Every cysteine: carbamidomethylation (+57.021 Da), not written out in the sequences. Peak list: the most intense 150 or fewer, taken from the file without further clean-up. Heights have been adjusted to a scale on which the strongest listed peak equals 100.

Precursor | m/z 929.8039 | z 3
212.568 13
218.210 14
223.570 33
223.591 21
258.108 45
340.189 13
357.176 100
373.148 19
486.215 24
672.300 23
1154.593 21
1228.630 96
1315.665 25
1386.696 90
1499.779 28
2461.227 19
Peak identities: y12 1228.630, y13 1315.665, y14 1386.696, y15 1499.779, b4 357.176, int. AAD 258.108, int. WAD 373.148
Rank 1: VAADVEWADAFILASPDFHGSISGALK [possible]

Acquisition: Taxon: Nitrososphaera viennensis EN76. Recorded for this sample: strain: EN76; material: cells; treatment: copper limitation (TETA chelator); time: 13 days; extract: TRIzol protein extract. The enzyme used for digestion was trypsin. Tandem mass spectra were obtained on Q Exactive Plus. Where isotope peaks gave a fragment's charge, it was converted to its singly charged m/z.